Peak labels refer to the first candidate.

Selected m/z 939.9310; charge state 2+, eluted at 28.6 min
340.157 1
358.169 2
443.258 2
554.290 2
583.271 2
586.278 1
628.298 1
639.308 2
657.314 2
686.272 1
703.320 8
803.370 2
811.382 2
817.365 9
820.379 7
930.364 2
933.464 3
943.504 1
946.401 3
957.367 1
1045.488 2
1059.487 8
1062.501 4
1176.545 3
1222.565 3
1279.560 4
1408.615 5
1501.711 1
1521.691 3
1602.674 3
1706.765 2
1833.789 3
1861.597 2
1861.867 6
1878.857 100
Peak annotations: y(6) at 703.32 | y(7) at 817.37 | y(8) at 946.40 | y(9) at 1059.49 | y(10) at 1222.57 | y(11) at 1279.56 | y(12) at 1408.62 | y(13) at 1521.69 | b(4) at 358.17 | b(7) at 657.31 | b(8) at 820.38 | b(9) at 933.46 | b(10) at 1062.50 | b(11) at 1176.55 | b(4)-H2O at 340.16 | b(6)-NH3 at 583.27 | b(7)-H2O at 639.31 | b(10)-NH3 at 1045.49 | precursor at 1878.86
Matches:
- GNSVIEGYLENPEENSK	99%
Calculated mass: 1877.8643 Da
Precursor error: -9.0 ppm
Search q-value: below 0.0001
Protein: AMP-dependent synthetase/ligase domain-containing protein (PDIGIT_LOCUS10333, A0A9W4UK97)
Protein positions: 510-526
Taxon: Periconia digitata
Precursor neutral mass: 1877.847 Da
Order taken from the database: G1-V4, P12-K17

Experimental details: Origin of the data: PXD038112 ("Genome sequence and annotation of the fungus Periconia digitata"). The sample is from Periconia digitata. Protein cleavage by trypsin. The mass spectrometer was timsTOF Pro.